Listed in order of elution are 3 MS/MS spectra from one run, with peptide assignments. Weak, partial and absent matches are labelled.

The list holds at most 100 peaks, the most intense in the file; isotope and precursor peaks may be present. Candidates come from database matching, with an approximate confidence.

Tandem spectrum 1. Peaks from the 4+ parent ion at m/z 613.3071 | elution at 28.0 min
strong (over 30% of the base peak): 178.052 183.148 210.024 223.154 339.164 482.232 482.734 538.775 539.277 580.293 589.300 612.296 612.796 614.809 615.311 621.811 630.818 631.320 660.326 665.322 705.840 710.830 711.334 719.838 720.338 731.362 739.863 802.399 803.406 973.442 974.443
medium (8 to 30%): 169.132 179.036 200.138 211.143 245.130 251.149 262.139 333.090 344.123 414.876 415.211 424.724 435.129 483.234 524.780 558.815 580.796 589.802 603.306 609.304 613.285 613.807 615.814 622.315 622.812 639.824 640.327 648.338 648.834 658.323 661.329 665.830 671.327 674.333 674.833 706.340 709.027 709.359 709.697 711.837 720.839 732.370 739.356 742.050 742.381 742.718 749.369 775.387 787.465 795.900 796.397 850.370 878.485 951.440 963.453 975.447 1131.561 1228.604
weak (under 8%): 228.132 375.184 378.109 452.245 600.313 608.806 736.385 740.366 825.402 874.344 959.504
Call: TRVTGD[-18.0106]HVDLTTC[+57.0215]PLAAGAQQEK, 50%; alternatively T[-18.0106]RVTGDHVDLTTC[+57.0215]PLAAGAQQEK, 15%; alternatively TRVT[-18.0106]GDHVDLTTC[+57.0215]PLAAGAQQEK, 15%; alternatively something unlisted, 20%
Organism: Homo sapiens
Measured neutral mass: 2449.199 Da
Labelled peaks (best match): b7++ = 375.184; b8++ = 424.724; b9++ = 482.232; b9++ isotope = 482.734; b9++ 2nd isotope = 483.234; b10++ = 538.775; b10++ isotope = 539.277; b11-H2O++ = 580.293; b11-H2O++ isotope = 580.796; b11++ = 589.300; b11++ isotope = 589.802; y5 = 603.306; precursor-H2O++++ = 608.806; b12-H2O++ = 630.818; b12-H2O++ isotope = 631.320; b12++ = 639.824; b12++ isotope = 640.327; y6 = 660.326; y6 isotope = 661.329; b13-H2O++ = 710.830; b13-H2O++ isotope = 711.334; b13-H2O++ 2nd isotope = 711.837; b13++ = 719.838; b13++ isotope = 720.338; b13++ 2nd isotope = 720.839; y7 = 731.362; y7 isotope = 732.370; b7 = 749.369; y8 = 802.399; y8 isotope = 803.406; b9 = 963.453

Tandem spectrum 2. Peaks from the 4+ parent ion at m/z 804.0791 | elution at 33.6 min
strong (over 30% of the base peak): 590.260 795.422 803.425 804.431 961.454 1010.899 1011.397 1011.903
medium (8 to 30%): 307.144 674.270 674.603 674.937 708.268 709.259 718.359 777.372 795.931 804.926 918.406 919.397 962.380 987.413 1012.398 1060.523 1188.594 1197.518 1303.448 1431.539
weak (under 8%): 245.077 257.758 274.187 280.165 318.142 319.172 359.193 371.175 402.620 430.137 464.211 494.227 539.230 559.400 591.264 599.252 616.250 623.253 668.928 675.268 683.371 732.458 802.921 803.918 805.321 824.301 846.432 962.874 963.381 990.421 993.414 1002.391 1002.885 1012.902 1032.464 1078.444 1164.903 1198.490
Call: GPYC[+57.0215]TEPIC[+57.0215]LPGC[+57.0215]DEQHGFC[+57.0215]DKPGEC[+57.0215]K as its M+2 isotope, 90%
Intensity explained: 49%
Organism: Homo sapiens
Measured neutral mass: 3212.287 Da (M+2 peak)
Labelled peaks: int. DE = 245.077; y2 = 307.144; b3 = 318.142; int. PIC[+57.0215] = 371.175; int. PGC[+57.0215]D = 430.137; y5 = 590.260; y5 isotope = 591.264; y10++ = 599.252; y17+++ = 674.270; y17+++ isotope = 674.603; y17+++ 2nd isotope = 674.937; y17+++ 3rd isotope = 675.268; b6 = 708.268; y6 = 718.359; b8 = 918.406; y16++ = 962.380; y16++ isotope = 962.874; y16++ 2nd isotope = 963.381; y8 = 993.414; y17-NH3++ = 1002.391; y17-NH3++ isotope = 1002.885; y17++ = 1010.899; y17++ isotope = 1011.397; y17++ 2nd isotope = 1011.903; y17++ 3rd isotope = 1012.398; b9 = 1078.444; y10 = 1197.518

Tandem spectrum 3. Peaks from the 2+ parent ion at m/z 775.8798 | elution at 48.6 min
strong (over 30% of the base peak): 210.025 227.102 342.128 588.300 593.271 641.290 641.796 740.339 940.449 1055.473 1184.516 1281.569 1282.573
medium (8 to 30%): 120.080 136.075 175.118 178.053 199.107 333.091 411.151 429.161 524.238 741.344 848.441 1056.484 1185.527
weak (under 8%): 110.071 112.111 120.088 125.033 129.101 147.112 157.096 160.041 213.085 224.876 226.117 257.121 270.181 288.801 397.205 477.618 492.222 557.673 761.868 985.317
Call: VGIPEDSIFTMADR, 99%
Precursor error: +0.3 ppm
Intensity explained: 79%
Organism: Homo sapiens
Measured neutral mass: 1549.745 Da
Termini: one end was not made by the enzyme
Labelled peaks: imm. F = 120.080; a2 = 129.101; b2 = 157.096; y1 = 175.118; int. PE-CO = 199.107; int. PE = 227.102; b3 = 270.181; int. PED = 342.128; int. GIPE = 397.205; int. PEDS = 429.161; y4 = 492.222; y5 = 593.271; y11++ = 641.290; y11++ isotope = 641.796; y6 = 740.339; y6 isotope = 741.344; y8 = 940.449; y9 = 1055.473; y9 isotope = 1056.484; y10 = 1184.516; y10 isotope = 1185.527; y11 = 1281.569; y11 isotope = 1282.573

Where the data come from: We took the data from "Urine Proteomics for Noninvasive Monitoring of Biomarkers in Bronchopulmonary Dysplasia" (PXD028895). Sample: Homo sapiens. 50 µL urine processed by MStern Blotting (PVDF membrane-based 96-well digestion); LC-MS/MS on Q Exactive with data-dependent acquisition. The sample: material: urine; time: within 72 hours of birth; extract: MStern Blotting tryptic digest. Digest: trypsin. These are HCD spectra acquired on Q Exactive.